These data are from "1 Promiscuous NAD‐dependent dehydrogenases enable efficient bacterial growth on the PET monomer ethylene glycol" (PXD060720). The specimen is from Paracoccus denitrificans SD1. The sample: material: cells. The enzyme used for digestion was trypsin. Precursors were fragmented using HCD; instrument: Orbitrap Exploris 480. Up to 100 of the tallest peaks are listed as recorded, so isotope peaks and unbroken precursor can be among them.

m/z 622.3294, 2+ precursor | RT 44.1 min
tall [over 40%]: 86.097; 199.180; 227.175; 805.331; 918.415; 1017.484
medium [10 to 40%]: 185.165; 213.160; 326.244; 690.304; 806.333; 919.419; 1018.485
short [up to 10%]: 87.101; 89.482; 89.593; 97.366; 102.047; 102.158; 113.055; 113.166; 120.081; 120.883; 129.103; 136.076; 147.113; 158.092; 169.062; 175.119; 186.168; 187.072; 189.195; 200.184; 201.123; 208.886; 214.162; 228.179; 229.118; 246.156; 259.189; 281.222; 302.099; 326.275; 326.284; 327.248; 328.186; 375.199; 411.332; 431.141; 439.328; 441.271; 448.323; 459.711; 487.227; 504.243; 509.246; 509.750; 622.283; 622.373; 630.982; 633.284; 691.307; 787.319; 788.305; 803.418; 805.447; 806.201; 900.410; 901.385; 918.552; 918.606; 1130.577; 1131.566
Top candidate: LLVIDGEEEAR - 99%
Mods: none
Formula: C53H90N14O20
Calculated mass: 1242.6456 Da
Precursor error: -1.1 ppm
Share of listed intensity explained: 95%
Backbone bonds with an ion: 10 of 10
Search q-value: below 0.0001
From protein: Ppx/GppA phosphatase (Pden_1303, A1B1L4)
Protein positions: 131-141
Precursor neutral mass: 1242.644 Da
Ions assigned:
* 86.097 = L/I immonium
* 87.101 = L/I immonium 13C
* 158.092 = y1-NH3
* 169.062 = int(GE-H2O)
* 175.119 = y1
* 185.165 = int(LV-CO)
* 186.168 = int(LV-CO) 13C
* 187.072 = int(GE)
* 199.180 = a2
* 200.184 = a2 13C
* 201.123 = int(ID-CO)
* 213.160 = int(LV)
* 214.162 = int(LV) 13C
* 227.175 = b2
* 228.179 = b2 13C
* 229.118 = int(ID)
* 246.156 = y2
* 302.099 = int(DGE)
* 326.244 = b3
* 327.248 = b3 13C
* 328.186 = int(VID)
* 375.199 = y3
* 411.332 = a4
* 431.141 = int(DGEE)
* 439.328 = b4
* 441.271 = int(LVID)
* 459.711 = y8^2+
* 504.243 = y4
* 509.246 = y9^2+
* 509.750 = y9^2+ 13C
* 633.284 = y5
* 690.304 = y6
* 691.307 = y6 13C
* 787.319 = y7-H2O
* 788.305 = y7-NH3
* 805.331 = y7
* 806.333 = y7 13C
* 900.410 = y8-H2O
* 901.385 = y8-NH3
* 918.415 = y8
* 919.419 = y8 13C
* 1017.484 = y9
* 1018.485 = y9 13C
* 1130.577 = y10